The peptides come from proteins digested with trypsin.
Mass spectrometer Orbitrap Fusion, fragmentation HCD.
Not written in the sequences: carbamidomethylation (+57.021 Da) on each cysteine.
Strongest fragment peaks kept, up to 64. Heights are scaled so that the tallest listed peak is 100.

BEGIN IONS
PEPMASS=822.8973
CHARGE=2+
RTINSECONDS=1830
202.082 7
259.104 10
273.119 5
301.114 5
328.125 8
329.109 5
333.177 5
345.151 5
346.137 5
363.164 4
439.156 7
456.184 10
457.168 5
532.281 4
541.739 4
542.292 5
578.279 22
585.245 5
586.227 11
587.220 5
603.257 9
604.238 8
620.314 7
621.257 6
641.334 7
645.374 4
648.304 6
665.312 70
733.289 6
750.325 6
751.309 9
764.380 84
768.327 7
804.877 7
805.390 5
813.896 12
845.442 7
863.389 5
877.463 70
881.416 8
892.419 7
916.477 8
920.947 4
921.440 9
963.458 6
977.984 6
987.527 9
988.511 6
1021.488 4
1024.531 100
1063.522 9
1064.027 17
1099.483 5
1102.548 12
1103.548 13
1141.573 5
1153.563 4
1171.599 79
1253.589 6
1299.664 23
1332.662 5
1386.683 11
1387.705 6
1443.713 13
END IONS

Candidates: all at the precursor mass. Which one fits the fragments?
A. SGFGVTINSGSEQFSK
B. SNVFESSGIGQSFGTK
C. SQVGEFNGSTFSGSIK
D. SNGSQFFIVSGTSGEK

The answer is D, SNGSQFFIVSGTSGEK. The matched b and y ions number 0 for A, 3 for B, 1 for C and 15 for D.

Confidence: 0.99
What each peak is: 1024.53 (y10), 764.38 (y8), 1171.60 (y11), 877.46 (y9), 665.31 (y7), 1299.66 (y12), 578.28 (y6), 1443.71 (y14), 813.90 (p-H2O^2), 1386.68 (y13), 456.18 (b5-H2O), 259.10 (b3), 603.26 (b6-H2O), 751.31 (b7-NH3), 604.24 (b6-NH3), 881.42 (b8), 328.13 (b4-H2O), 768.33 (b7), 641.33 (y12-H2O^2), 202.08 (b2), 750.33 (b7-H2O), 963.46 (b9-NH3), 333.18 (y3), 457.17 (b5-NH3), 329.11 (b4-NH3), 346.14 (b4), 273.12 (int(GSQ)), 363.16 (int(SQF))